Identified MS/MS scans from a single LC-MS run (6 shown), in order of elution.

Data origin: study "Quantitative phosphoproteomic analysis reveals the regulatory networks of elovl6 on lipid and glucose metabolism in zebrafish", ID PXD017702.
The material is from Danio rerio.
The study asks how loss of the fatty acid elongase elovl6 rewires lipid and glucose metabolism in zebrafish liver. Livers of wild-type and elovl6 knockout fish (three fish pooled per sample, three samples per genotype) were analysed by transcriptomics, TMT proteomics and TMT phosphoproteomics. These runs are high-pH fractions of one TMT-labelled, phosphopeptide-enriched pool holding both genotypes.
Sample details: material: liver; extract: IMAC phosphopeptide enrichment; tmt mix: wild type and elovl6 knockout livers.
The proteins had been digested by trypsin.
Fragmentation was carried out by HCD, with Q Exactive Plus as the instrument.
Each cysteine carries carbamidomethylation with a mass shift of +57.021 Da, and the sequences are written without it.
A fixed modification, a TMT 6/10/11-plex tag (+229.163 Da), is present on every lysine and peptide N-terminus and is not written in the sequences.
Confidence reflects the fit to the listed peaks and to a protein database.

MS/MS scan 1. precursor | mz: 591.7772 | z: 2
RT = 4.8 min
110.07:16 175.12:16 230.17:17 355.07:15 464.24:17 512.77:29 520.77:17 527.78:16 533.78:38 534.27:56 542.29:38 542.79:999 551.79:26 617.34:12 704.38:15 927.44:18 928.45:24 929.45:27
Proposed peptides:
  SQATSHS(+79.97)R (confidence 0.85)
Elemental formula: C41[13C]4H77N15[15N]O19P
Protein match: Serine/threonine-protein kinase MRCK alpha isoform X1 (cdc42bpaa, A0AC58HQI4)
Observed mass: 1181.540 Da
Order not fixed by the main ion series: S1-T4, H6-S7
Labelled peaks: {"542.79": "precursor-H3PO4(2+)", "230.17": "tag ion", "110.07": "imm H", "175.12": "y1", "704.38": "b5", "617.34": "b4"}

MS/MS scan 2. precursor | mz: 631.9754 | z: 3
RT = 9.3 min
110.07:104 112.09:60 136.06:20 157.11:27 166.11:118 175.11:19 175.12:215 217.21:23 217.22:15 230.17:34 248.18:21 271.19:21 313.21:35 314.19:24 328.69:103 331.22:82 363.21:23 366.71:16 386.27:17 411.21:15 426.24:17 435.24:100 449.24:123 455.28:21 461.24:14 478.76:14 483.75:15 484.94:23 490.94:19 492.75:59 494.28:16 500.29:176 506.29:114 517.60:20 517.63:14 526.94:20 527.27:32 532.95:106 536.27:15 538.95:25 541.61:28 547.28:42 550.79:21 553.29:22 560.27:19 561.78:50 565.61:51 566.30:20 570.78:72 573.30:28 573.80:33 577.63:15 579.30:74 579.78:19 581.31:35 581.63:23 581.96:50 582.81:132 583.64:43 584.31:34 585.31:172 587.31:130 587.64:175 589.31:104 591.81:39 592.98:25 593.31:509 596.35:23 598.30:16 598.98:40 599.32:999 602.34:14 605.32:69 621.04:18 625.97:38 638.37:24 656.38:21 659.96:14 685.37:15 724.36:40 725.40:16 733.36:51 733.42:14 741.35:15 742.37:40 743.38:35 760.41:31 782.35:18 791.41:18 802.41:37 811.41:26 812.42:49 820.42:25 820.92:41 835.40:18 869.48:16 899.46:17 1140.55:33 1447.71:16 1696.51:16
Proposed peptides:
  RSESAHSSS(+79.97)PIDRR (confidence 0.98)
Elemental formula: C70[13C]4H126N26[15N]O29P
Protein match: Hi37 (si:ch211-114c12.2, Q6DRQ1)
Observed mass: 1892.904 Da
Order not fixed by the main ion series: S2-E3, S4-A5, P10-D12
Labelled peaks: {"599.32": "precursor-H3PO4(3+)", "175.12": "y1", "449.24": "b6(2+)", "166.11": "y2(2+)", "110.07": "imm H", "328.69": "y5(2+)", "331.22": "y2", "570.78": "b9-H3PO4(2+)", "112.09": "imm R-NH3", "492.75": "b7(2+)", "733.36": "b12-H3PO4(2+)", "625.97": "precursor-H2O(3+)", "313.21": "y2-H2O", "743.38": "b5-NH3", "230.17": "tag ion", "1140.55": "b9-H3PO4", "527.27": "b8-H2O(2+)", "760.41": "b5", "157.11": "y1-H2O", "811.41": "b13-H3PO4(2+)", "314.19": "y2-NH3", "638.37": "y5-H2O", "363.21": "y6-H3PO4(2+)", "656.38": "y5", "782.35": "b12(2+)", "899.46": "y8-H3PO4", "386.27": "b1", "725.40": "y6-H3PO4", "536.27": "b8(2+)", "483.75": "b7-H2O(2+)", "602.34": "b3"}

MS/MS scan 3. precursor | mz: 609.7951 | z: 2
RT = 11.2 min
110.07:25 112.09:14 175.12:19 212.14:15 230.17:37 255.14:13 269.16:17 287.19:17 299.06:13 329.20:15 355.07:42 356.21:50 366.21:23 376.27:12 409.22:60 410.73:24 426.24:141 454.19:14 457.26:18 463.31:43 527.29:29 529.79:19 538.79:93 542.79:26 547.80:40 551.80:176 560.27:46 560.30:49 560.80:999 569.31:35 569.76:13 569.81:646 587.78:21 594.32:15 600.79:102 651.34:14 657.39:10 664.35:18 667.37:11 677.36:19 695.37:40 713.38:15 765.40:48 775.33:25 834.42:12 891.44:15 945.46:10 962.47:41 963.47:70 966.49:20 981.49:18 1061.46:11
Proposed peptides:
  GS(+79.97)THTPGPR (confidence 0.99)
Elemental formula: C45[13C]4H81N15[15N]O18P
Protein match: Eukaryotic translation initiation factor 4 gamma 1-like isoform X1 (eif4g1b, A0AC58HE06)
Observed mass: 1217.576 Da
Order not fixed by the main ion series: G7-P8
Labelled peaks: {"560.80": "precursor-H3PO4(2+)", "426.24": "y4", "600.79": "precursor-H2O(2+)", "409.22": "y4-NH3", "356.21": "b2-H3PO4", "765.40": "y7", "695.37": "b5-H3PO4", "230.17": "tag ion", "527.29": "y5", "110.07": "imm H", "775.33": "b5-H2O", "175.12": "y1", "457.26": "b3-H3PO4", "664.35": "y6", "287.19": "b1", "594.32": "b4-H3PO4", "329.20": "y3", "112.09": "imm R-NH3", "454.19": "b2", "255.14": "y2-NH3", "834.42": "y8-H3PO4"}

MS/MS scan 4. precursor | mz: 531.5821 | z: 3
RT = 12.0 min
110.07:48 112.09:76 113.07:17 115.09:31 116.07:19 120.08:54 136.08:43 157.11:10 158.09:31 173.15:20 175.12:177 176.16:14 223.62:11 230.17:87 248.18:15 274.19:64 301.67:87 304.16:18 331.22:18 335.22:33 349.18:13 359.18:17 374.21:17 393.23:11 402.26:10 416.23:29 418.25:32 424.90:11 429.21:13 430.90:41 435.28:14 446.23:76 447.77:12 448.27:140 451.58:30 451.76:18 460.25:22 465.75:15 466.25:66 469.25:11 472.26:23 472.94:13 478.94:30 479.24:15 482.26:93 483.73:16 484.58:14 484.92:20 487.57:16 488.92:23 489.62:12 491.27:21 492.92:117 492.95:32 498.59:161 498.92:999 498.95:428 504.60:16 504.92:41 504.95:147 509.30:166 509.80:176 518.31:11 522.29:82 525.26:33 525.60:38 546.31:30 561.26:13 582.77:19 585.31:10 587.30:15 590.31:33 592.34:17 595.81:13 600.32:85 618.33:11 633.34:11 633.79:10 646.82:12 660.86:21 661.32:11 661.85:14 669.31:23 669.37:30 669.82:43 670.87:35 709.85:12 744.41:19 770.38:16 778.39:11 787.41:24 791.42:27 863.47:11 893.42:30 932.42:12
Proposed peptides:
  TSQYS(+79.97)DRPSSR (confidence 0.98)
Elemental formula: C59[13C]4H103N19[15N]O26P
Protein match: Protein transport protein sec16 (sec16a, A0A8M3B225)
Observed mass: 1591.724 Da
Order not fixed by the main ion series: Y4-S5
Labelled peaks: {"498.92": "precursor-H3PO4(3+)", "175.12": "y1", "301.67": "y5(2+)", "230.17": "tag ion", "112.09": "imm R-NH3", "446.23": "y4", "136.08": "imm Y", "525.26": "b7-H3PO4(2+)", "418.25": "b2", "158.09": "y1-NH3", "546.31": "b3", "893.42": "b6-H3PO4", "582.77": "y10-H3PO4(2+)", "331.22": "b1", "359.18": "y6(2+)", "349.18": "y3", "429.21": "y4-NH3", "223.62": "y4(2+)", "778.39": "b5-H3PO4", "518.31": "a3", "585.31": "y5-NH3", "157.11": "y1-H2O"}

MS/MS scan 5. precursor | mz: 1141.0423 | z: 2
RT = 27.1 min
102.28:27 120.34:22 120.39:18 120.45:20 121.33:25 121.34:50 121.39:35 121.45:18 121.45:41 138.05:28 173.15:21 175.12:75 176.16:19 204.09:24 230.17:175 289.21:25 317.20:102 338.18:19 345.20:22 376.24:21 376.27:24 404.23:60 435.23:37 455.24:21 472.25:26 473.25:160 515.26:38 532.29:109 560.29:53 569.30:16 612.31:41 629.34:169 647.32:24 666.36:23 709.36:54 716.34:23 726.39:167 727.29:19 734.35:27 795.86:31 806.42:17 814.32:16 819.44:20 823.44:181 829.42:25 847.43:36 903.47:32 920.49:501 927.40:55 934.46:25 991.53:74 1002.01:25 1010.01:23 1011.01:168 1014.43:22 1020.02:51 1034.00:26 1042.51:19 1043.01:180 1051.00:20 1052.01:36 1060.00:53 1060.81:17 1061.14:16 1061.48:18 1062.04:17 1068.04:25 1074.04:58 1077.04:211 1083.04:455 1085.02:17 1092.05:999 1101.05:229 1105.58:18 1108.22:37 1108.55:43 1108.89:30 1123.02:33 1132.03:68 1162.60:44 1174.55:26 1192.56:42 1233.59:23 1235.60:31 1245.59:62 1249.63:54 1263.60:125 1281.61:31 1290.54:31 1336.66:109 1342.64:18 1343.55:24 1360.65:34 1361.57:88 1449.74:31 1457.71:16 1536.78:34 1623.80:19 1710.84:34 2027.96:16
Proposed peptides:
  SSS(+79.97)SSSISSGNAPPPPPPYR (confidence 0.95)
Elemental formula: C92[13C]4H151N25[15N]O36P
Protein match: WAS/WASL-interacting protein family, member 2a (wipf2a, F1R8X0)
Observed mass: 2280.070 Da
Order not fixed by the main ion series: none
Labelled peaks: {"1092.05": "precursor-H3PO4(2+)", "920.49": "y8", "823.44": "y7", "230.17": "tag ion", "629.34": "y5", "726.39": "y6", "473.25": "b3-H3PO4", "1263.60": "b12-H3PO4", "532.29": "y4", "1336.66": "y13", "317.20": "b1", "1361.57": "b12", "175.12": "y1", "991.53": "y9", "1132.03": "precursor-H2O(2+)", "404.23": "b2", "927.40": "b7-H2O", "1249.63": "y12", "709.36": "y6-NH3", "560.29": "b4-H3PO4", "1162.60": "y11", "1192.56": "b11-H3PO4", "612.31": "y5-NH3", "515.26": "y4-NH3", "435.23": "y3", "847.43": "b7-H3PO4", "1710.84": "y17", "1536.78": "y15", "1360.65": "b13-H3PO4", "903.47": "y8-NH3", "1290.54": "b11", "1449.74": "y14", "734.35": "b6-H3PO4", "934.46": "b8-H3PO4", "289.21": "a1", "647.32": "b5-H3PO4", "1014.43": "b8-H2O", "376.24": "a2", "727.29": "b5-H2O", "1623.80": "y16", "338.18": "y2", "1105.58": "y10", "806.42": "y7-NH3", "814.32": "b6-H2O", "1457.71": "b14-H3PO4"}

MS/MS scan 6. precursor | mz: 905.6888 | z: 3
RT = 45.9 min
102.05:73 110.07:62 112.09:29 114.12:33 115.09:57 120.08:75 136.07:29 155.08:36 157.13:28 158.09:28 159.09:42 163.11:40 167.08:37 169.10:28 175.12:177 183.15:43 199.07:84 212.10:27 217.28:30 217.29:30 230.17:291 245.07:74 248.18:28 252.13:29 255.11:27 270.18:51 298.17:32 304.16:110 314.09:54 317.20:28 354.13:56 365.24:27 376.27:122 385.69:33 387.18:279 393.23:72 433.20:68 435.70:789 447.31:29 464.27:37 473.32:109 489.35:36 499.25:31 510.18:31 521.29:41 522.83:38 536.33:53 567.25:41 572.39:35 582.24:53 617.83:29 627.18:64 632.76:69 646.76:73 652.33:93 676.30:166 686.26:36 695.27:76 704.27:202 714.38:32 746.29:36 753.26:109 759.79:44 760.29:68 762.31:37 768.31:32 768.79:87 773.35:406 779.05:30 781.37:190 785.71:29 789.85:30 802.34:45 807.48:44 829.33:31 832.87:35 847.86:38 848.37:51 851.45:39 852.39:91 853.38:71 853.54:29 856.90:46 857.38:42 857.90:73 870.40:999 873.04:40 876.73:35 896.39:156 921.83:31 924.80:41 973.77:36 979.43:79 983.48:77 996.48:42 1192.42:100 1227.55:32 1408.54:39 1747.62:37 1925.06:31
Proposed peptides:
  YAGMEDT(+79.97)DS(+79.97)EDELPPGWEER (confidence 0.99)
Elemental formula: C106[13C]4H162N25[15N]O48P2S
Protein match: WW domain-containing oxidoreductase (wwox, Q803A8)
Observed mass: 2714.045 Da
Order not fixed by the main ion series: T7-D8, S9-E10, D11-E12, G16-W17
Labelled peaks: {"870.40": "y7", "435.70": "y7(2+)", "773.35": "y6", "230.17": "tag ion", "387.18": "y6(2+)", "781.37": "b5", "175.12": "y1", "676.30": "y5", "896.39": "b6", "304.16": "y2", "1192.42": "b8", "652.33": "b4", "852.39": "y7-H2O", "979.43": "b7-H3PO4", "983.48": "y8", "245.07": "int. ED", "102.05": "imm E", "393.23": "b1", "853.38": "y7-NH3", "433.20": "y3", "159.09": "imm W", "521.29": "b3", "567.25": "int. PPGWE", "464.27": "b2", "155.08": "int. PG", "1227.55": "y10", "252.13": "int. PPG", "136.07": "imm Y", "112.09": "imm R-NH3", "158.09": "y1-NH3", "365.24": "a1"}